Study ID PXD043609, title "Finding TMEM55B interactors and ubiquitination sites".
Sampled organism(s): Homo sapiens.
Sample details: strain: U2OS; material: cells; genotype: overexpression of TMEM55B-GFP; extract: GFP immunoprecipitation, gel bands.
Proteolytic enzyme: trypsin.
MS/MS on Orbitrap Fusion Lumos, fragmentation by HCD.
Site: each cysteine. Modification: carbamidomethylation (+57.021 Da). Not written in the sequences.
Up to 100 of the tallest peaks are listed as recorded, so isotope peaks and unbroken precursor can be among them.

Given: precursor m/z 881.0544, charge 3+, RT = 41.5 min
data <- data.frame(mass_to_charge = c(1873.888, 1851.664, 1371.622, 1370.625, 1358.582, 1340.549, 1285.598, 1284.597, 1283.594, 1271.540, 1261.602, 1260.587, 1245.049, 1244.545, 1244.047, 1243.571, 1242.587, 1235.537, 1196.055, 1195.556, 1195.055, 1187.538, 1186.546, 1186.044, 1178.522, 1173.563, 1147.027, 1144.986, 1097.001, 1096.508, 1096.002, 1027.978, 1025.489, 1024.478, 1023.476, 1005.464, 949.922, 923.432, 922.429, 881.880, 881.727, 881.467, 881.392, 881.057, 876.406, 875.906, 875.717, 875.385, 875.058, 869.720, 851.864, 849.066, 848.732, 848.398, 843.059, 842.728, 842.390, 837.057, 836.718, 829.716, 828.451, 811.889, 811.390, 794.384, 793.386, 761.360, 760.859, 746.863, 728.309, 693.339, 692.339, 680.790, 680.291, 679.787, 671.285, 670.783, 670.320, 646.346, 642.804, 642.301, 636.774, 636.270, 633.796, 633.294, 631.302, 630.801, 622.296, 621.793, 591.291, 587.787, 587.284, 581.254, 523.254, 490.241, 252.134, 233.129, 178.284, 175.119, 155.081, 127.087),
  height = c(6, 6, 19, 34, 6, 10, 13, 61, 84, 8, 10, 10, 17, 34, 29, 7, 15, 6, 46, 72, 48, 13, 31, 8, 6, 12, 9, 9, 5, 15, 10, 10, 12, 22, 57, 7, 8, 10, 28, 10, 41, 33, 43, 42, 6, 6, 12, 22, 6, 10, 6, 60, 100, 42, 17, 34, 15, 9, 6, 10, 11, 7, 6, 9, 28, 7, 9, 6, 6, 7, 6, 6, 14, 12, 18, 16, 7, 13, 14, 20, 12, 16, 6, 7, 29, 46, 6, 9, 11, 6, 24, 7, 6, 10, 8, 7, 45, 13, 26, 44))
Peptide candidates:
1) GPPTHRLS(ph)CGQSPYTETTTWER	0.95
PTMs: phosphorylation on S8; Molecular formula: C109H166N33O40PS; Calculated mass: 2640.1428 Da; Mass error: -0.5 ppm; Share of listed intensity explained: 83%; Cleavages seen: 14 of 21; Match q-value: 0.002; Protein's organism: Homo sapiens; Measured neutral mass: 2640.141 Da; Order not shown by the fragments: G1-P2, L7-Q11, T19-E21
Interpreted peaks:
m/z 127.087: a2+
m/z 155.081: b2+
m/z 175.119: y1+
m/z 252.134: b3+
m/z 490.241: b5+
m/z 523.254: b10-H3PO4++
m/z 587.284: b11-H3PO4++
m/z 587.787: b11-H3PO4++ M+1
m/z 591.291: y4+
m/z 630.801: b12-H3PO4++
m/z 631.302: b12-H3PO4++ M+1
m/z 633.294: y10-H2O++
m/z 633.796: y10-H2O++ M+1
m/z 636.270: b11++
m/z 636.774: b11++ M+1
m/z 642.301: y10++
m/z 642.804: y10++ M+1
m/z 646.346: b6+
m/z 670.783: b12-H2O++
m/z 671.285: b12-NH3++
m/z 679.787: b12++
m/z 680.291: b12++ M+1
m/z 680.790: b12++ M+2
m/z 692.339: y5+
m/z 728.309: b13++
m/z 760.859: b14-H3PO4++
m/z 761.360: b14-H3PO4++ M+1
m/z 793.386: y6+
m/z 794.384: y6+ M+1
m/z 811.390: b15-H3PO4++
m/z 811.889: b15-H3PO4++ M+1
m/z 828.451: b8-H3PO4+
m/z 848.398: p-H3PO4+++
m/z 848.732: p-H3PO4+++ M+1
m/z 849.066: p-H3PO4+++ M+2
m/z 851.864: b15-NH3++
m/z 875.058: p-H2O+++
m/z 875.385: p-NH3+++
m/z 875.717: p-NH3+++ M+1
m/z 875.906: b16-H3PO4++
m/z 876.406: b16-H3PO4++ M+1
m/z 881.057: p+++
m/z 881.392: p+++ M+1
m/z 881.727: p+++ M+2
m/z 922.429: y7+
m/z 923.432: y7+ M+1
m/z 1005.464: y8-H2O+
m/z 1023.476: y8+
m/z 1024.478: y8+ M+1
m/z 1025.489: y8+ M+2
m/z 1096.002: y18-H3PO4++
m/z 1096.508: y18-H3PO4++ M+1
m/z 1097.001: y18-H3PO4++ M+2
m/z 1144.986: y18++
m/z 1173.563: b11-H3PO4+
m/z 1186.546: y9+
m/z 1195.055: y20-H3PO4++
m/z 1195.556: y20-H3PO4++ M+1
m/z 1196.055: y20-H3PO4++ M+2
m/z 1235.537: y20-NH3++
m/z 1243.571: y21-H3PO4++
m/z 1244.047: y20++
m/z 1244.545: y20++ M+1
m/z 1245.049: y20++ M+2
m/z 1260.587: b12-H3PO4+
m/z 1261.602: b12-H3PO4+ M+1
m/z 1271.540: b11+
m/z 1283.594: y10+
m/z 1284.597: y10+ M+1
m/z 1285.598: y10+ M+2
m/z 1340.549: b12-H2O+
m/z 1358.582: b12+
m/z 1370.625: y11+
m/z 1371.622: y11+ M+1